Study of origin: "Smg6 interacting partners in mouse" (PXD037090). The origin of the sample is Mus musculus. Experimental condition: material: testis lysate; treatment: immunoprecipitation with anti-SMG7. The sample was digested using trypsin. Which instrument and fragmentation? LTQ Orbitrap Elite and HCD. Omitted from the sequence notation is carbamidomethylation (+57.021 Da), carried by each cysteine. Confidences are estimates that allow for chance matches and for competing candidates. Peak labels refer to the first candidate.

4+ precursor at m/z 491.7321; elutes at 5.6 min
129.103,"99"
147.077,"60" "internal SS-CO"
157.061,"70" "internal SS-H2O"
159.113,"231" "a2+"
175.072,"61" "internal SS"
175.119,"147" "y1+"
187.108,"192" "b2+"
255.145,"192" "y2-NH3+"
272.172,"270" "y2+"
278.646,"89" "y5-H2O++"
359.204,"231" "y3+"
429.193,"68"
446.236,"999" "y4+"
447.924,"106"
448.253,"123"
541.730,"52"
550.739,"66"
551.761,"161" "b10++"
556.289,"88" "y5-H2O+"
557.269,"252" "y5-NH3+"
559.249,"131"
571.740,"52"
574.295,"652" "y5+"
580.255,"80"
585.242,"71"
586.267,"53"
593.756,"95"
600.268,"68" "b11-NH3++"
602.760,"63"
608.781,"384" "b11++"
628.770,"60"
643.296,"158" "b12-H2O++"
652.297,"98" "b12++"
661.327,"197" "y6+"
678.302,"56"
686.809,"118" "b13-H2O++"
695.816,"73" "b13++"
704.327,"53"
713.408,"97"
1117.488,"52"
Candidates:
  VSSDKERDGQNSSQSSPR 0.99
PTMs: none
Calculated mass: 1962.8991 Da
Precursor error: +0.1 ppm
Species: Mus musculus
Order not fixed by the main ion series: V1-S2, S3-Q10